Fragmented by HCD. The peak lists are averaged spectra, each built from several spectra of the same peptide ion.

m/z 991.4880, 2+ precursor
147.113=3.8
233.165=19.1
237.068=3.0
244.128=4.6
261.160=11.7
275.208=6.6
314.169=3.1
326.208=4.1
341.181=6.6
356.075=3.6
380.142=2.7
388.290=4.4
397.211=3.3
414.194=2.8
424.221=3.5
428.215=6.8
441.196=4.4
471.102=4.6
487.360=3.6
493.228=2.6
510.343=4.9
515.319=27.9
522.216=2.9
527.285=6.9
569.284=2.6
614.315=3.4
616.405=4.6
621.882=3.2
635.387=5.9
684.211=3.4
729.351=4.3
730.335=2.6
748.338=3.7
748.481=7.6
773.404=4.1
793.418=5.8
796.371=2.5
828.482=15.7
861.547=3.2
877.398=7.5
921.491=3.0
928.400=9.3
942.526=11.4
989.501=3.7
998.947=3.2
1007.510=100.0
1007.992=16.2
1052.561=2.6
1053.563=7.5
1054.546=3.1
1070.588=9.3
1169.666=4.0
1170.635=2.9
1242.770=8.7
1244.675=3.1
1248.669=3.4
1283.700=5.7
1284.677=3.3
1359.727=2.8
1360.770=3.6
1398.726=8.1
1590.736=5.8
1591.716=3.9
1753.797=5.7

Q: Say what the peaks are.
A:
y1 147.113
y2 275.208
y3 388.290
y4 487.360
y5 616.405
y7 828.482
y8 942.526
y9 1070.588
y10 1169.666
y11 1283.700
y12 1398.726
b2 261.160
b3 424.221
y9-H2O 1052.561
y9-NH3 1053.563
y9-NH3(2+) 527.285
a2 233.165
internal-PDEV 441.196

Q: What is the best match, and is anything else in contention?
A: FIYC(+57.02)DNVQNPDEVIKK, 99%

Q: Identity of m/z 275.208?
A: m/z 275.208 is labelled y2, which refers to the last 2 residues (KK), charge 1+.